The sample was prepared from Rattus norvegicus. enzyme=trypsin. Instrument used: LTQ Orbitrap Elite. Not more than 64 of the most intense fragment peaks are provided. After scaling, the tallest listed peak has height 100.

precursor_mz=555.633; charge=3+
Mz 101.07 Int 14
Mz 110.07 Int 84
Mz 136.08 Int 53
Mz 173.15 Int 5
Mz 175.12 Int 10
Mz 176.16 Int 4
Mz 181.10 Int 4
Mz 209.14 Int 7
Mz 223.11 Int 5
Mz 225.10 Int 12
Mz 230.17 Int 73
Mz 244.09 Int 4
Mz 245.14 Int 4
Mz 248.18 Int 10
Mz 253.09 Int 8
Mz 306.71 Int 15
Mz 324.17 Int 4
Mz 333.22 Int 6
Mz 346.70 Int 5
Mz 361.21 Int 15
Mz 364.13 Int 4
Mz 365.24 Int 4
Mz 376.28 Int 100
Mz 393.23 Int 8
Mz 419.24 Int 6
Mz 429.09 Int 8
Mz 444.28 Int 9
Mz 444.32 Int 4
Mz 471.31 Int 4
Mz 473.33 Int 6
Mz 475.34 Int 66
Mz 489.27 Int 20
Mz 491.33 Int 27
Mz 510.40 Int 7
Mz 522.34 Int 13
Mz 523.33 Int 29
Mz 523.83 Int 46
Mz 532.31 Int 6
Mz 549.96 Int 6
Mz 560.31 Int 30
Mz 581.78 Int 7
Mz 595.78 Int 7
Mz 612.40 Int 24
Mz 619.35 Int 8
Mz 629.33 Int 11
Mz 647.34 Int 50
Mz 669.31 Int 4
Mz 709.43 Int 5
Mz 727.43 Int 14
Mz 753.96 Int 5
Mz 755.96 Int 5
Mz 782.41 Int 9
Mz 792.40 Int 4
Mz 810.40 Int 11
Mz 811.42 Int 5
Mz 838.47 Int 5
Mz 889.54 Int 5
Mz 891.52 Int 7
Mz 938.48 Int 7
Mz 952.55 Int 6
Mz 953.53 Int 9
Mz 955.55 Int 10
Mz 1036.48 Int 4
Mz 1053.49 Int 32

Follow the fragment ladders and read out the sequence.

Precursor: m/z 555.633; charge: 3+; neutral mass: 1663.877 Da.

The y-ion series, read from the C-terminus, with a start of 19.018 (water plus a proton):
y1 376.28: +357.26 = K(+229.16)
y2 475.34: +99.06 = V
y3 612.40: +137.06 = H
y4 727.43: +115.03 = D
Spacing between the final y ion and MH+: 937.45 = a gap (residues unknown)

b ladder from the N-terminus, baseline proton = 1.007:
b1 361.21: +360.20 = M with the terminal +229.16
b2 489.27: +128.06 = Q
b3 560.31: +71.04 = A
b4 647.34: +87.03 = S
b5 810.40: +163.06 = Y
b7 1053.49: +243.09 = a gap that could be D + Q, or E + N, or G + W
Whole peptide (MH+, less water) minus the last b ion: 593.38 = a gap (residues unknown)

From b 810.40, y 727.43 and the neutral mass: 128.06 = Q

Peptide match (+229.16)-MQASYQDHVK(+229.16); calc. mass 1663.876 Da.

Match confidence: 99%
Fragment assignments:
ion	m/z
immonium Q	101.07
immonium H	110.07
immonium Y	136.08
int(DH-CO)	225.10
whole tag	230.17
int(QD)	244.09
int(DH)	253.09
y3++	306.71
a1+	333.22
b1+	361.21
y1+	376.28
y5-H2O++	419.24
y2+	475.34
b2+	489.27
a3+	532.31
precursor-NH3+++	549.96
b3+	560.31
b8++	595.78
y3+	612.40
a4+	619.35
b4-H2O+	629.33
b4+	647.34
y4+	727.43
a5+	782.41
b5-H2O+	792.40
b5+	810.40
y5-NH3+	838.47
b7+	1053.49